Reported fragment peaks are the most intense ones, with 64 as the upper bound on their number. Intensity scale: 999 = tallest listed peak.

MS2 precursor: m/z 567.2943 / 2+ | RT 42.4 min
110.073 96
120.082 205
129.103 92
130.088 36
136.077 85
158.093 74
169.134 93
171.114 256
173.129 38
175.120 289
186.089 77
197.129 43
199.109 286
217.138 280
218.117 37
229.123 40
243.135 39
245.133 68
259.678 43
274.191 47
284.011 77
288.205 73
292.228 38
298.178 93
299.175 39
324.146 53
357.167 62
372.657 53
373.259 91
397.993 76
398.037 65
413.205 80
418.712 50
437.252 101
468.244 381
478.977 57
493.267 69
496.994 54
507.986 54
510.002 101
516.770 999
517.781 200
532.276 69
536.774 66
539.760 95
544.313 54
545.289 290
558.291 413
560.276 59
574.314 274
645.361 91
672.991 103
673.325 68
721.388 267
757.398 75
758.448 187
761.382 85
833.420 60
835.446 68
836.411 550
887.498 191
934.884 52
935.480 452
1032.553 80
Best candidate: TPVDFHYVR (confidence 0.99)
Mods: none; Molecular formula: C53H76N14O14; Precursor mass error: +6.6 ppm; Explained intensity: 59%; Backbone bonds with an ion: 8 of 8; Taxon: Homo sapiens; Measured neutral mass: 1132.574 Da; Stretches of unproven order: none
Assignments:
ion	m/z
immonium H	110.07
immonium F	120.08
immonium Y	136.08
y1-NH3	158.09
int. PV-CO	169.13
a2	171.11
y1	175.12
int. PV	197.13
b2	199.11
y2	274.19
b3	298.18
b4	413.21
y6²⁺	418.71
y3	437.25
y7²⁺	468.24
y8²⁺	516.77
parent-H2O²⁺	558.29
b5	560.28
y4	574.31
y5	721.39
y6	836.41
y7	935.48

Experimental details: Organism(s): Homo sapiens. Fragmentation by HCD.